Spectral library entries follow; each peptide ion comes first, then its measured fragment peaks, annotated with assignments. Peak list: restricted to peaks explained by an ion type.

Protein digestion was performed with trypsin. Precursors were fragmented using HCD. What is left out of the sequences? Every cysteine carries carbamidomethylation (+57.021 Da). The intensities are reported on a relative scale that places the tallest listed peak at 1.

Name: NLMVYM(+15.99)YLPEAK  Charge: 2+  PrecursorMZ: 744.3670
mz=104.053, i=0.195, ann=immonium M; mz=129.102, i=0.106, ann=y1-H2O; mz=136.076, i=0.184, ann=immonium Y;
mz=200.140, i=0.889, ann=a2; mz=201.123, i=0.118, ann=y2-NH3; mz=218.150, i=0.297, ann=y2;
mz=227.103, i=0.093, ann=internal PE; mz=228.134, i=0.469, ann=b2; mz=298.140, i=0.156, ann=internal PEA;
mz=311.106, i=0.136, ann=internal YM(+15.99); mz=359.175, i=0.456, ann=b3; mz=410.173, i=0.088, ann=internal VYM(+15.99);
mz=444.245, i=1.000, ann=y4; mz=474.168, i=0.100, ann=internal YM(+15.99)Y; mz=557.330, i=0.112, ann=y5;
mz=720.391, i=0.127, ann=y6; mz=803.431, i=0.088, ann=y7-CH4SO; mz=867.425, i=0.085, ann=y7;
mz=966.493, i=0.208, ann=y8-CH4SO; mz=1030.492, i=0.163, ann=y8; mz=1065.566, i=0.103, ann=y9-CH4SO;
mz=1129.555, i=0.092, ann=y9; mz=1260.598, i=0.080, ann=y10
Match probability: 99%